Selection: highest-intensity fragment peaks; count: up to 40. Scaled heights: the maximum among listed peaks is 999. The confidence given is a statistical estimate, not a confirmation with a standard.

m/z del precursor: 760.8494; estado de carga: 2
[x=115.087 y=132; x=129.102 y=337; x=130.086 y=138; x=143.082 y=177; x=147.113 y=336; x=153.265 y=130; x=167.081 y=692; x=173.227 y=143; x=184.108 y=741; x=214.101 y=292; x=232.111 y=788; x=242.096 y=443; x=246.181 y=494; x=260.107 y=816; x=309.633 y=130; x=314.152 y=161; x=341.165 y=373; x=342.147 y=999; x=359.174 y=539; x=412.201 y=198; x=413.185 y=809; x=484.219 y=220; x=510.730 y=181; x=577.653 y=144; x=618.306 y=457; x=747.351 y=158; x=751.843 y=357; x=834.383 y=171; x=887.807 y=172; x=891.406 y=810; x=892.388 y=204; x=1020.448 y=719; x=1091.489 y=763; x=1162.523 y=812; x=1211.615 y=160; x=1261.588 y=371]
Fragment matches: 147.113 y(1), 246.181 y(2), 618.306 y(6), 747.351 y(7), 834.383 y(8), 891.406 y(9), 1020.448 y(10), 510.730 y(10) 2+, 1091.489 y(11), 1162.523 y(12), 1261.588 y(13), 260.107 b(2), 359.174 b(3), 129.102 y(1)-H2O, 130.086 y(1)-NH3, 242.096 b(2)-H2O, 341.165 b(3)-H2O, 342.147 b(3)-NH3, 412.201 b(4)-H2O, 413.185 b(4)-NH3, 484.219 b(5)-NH3, 232.111 a(2), 751.843 parent-H2O 2+, 115.087 int AA-CO, 143.082 int AA
Suggested sequence: QMVAAEGSEGAEDVK (99%)
Molecular formula: C61H101N17O26S; Precursor error: +1.2 ppm; Share of listed intensity explained: 80%; Backbone bonds with an ion: 10 of 14; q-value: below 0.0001; Protein match: peptidylprolyl isomerase (LOC103521664, A0A1S3DPH7); Organism: Diaphorina citri; Neutral mass: 1519.684 Da; Order not shown by the fragments: Q1-M2, G10-D13

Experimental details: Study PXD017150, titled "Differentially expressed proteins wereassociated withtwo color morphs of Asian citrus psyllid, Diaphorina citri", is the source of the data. Sample organism: Diaphorina citri. The study compares protein profiles of blue and non-blue (gray and yellow) color morphs of the Asian citrus psyllid, which differ in flight capacity and in how efficiently they transmit the Huanglongbing-associated bacterium. It also asks how infection with that bacterium changes the abundance of immunity-related proteins in each morph. Digestion protease: trypsin. The mass spectrometer was Q Exactive.